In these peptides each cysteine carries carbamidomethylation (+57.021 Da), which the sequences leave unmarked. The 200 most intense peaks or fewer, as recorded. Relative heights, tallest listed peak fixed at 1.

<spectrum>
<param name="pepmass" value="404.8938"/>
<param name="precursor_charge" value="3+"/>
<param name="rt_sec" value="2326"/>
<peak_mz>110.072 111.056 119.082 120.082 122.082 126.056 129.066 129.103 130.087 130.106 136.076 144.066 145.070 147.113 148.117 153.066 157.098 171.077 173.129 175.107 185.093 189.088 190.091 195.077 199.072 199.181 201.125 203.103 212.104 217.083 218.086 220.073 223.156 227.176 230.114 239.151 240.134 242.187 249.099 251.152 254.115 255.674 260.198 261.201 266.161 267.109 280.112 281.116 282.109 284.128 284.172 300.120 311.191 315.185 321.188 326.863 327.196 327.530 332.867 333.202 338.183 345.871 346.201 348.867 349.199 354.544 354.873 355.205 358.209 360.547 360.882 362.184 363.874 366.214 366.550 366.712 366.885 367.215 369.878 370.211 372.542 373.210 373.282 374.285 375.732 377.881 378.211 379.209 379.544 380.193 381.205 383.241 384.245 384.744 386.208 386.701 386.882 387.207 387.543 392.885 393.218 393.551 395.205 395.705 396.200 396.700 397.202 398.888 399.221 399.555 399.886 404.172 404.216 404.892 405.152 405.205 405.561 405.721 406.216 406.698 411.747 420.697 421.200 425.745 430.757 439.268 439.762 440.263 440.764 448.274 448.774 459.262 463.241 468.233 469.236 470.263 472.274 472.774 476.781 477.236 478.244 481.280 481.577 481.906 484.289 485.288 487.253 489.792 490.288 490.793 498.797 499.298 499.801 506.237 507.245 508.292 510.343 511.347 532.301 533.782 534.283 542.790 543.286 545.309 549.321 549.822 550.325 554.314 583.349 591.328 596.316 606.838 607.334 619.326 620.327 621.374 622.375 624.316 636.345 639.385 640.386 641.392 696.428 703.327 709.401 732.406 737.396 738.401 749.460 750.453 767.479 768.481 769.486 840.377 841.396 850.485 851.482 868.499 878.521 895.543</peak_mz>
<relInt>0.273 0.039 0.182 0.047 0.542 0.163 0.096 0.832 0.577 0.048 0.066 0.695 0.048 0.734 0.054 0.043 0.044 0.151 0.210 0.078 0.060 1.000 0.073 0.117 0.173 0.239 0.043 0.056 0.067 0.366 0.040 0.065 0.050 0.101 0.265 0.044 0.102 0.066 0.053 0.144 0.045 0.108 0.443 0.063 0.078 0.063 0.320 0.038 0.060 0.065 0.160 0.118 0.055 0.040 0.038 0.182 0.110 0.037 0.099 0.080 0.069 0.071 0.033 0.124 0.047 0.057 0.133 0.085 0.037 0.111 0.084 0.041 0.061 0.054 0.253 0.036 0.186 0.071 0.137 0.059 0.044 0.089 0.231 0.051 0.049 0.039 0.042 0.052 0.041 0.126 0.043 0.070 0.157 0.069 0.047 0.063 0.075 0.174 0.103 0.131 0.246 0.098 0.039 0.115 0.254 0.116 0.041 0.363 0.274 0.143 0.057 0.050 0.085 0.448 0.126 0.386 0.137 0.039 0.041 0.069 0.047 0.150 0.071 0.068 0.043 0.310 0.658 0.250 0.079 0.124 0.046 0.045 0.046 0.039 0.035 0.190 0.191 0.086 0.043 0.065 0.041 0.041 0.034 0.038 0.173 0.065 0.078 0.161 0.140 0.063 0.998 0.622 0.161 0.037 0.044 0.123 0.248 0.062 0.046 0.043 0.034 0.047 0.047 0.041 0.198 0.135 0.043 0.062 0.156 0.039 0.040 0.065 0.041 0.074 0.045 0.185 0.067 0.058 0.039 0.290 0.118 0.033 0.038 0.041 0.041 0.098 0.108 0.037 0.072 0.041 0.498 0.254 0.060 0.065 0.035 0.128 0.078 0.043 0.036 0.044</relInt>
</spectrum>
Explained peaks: 147.11 y1+ | 260.20 y2+ | 373.28 y3+ | 510.34 y4+ | 255.67 y4++ | 639.39 y5+ | 767.48 y6+ | 384.25 y6++ | 895.54 y7+ | 448.27 y7++ | 498.80 y8++ | 332.87 y8+++ | 549.32 y9++ | 366.55 y9+++ | 217.08 b2+ | 703.33 b6+ | 420.70 b7++ | 477.24 b8++ | 533.78 b9++ | 129.10 y1-H2O+ | 130.09 y1-NH3+ | 242.19 y2-H2O+ | 621.37 y5-H2O+ | 311.19 y5-H2O++ | 750.45 y6-NH3+ | 375.73 y6-NH3++ | 439.27 y7-H2O++ | 439.76 y7-NH3++ | 489.79 y8-H2O++ | 490.29 y8-NH3++ | 199.07 b2-H2O+ | 300.12 b3-H2O+ | 468.23 b8-H2O++ | 189.09 a2+ | 398.89 prec-H2O+++ | 404.89 prec+++ | 606.84 prec++ | 175.11 internal TT-CO | 185.09 internal TT-H2O | 199.18 internal LL-CO | 203.10 internal TT | 212.10 internal TQ-H2O | 223.16 internal HL-CO | 227.18 internal LL | 230.11 internal TQ | 249.10 internal EH-H2O | 251.15 internal HL | 267.11 internal EH | 358.21 internal TQK | 362.18 internal EHL-H2O | 380.19 internal EHL | 395.21 internal KEH | 487.25 internal TQKE | 508.29 internal KEHL | 110.07 immonium H | 130.11 y1-H2O+ isotope | 148.12 y1+ isotope | 190.09 a2+ isotope | 218.09 b2+ isotope | 261.20 y2+ isotope | 333.20 y8+++ isotope | 366.89 y9+++ isotope | 367.22 y9+++ 2nd isotope | 374.29 y3+ isotope | 384.74 y6++ isotope | 399.22 prec-H2O+++ isotope | 399.56 prec-H2O+++ 2nd isotope | 399.89 prec-H2O+++ 3rd isotope | 421.20 b7++ isotope | 440.26 y7-NH3++ isotope | 440.76 y7-NH3++ 2nd isotope | 448.77 y7++ isotope | 490.79 y8-NH3++ isotope | 499.30 y8++ isotope | 499.80 y8++ 2nd isotope | 511.35 y4+ isotope | 534.28 b9++ isotope | 549.82 y9++ isotope | 550.33 y9++ 2nd isotope | 607.33 prec++ isotope | 622.38 y5-H2O+ isotope | 640.39 y5+ isotope | 641.39 y5+ 2nd isotope | 768.48 y6+ isotope | 769.49 y6+ 2nd isotope
Best match: DTTQKEHLLK (0.99)
PTMs: none
Chemical formula: C52H89N15O18
Precursor error: +7.1 ppm
Matched intensity: 60%
Cleavages seen: 9 of 9
Protein: WD repeat-containing protein 1 (WDR1, O75083)
Taxon: Homo sapiens
Residues whose order the peaks leave open: none

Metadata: The sample was obtained from Homo sapiens. Which fragmentation method? HCD.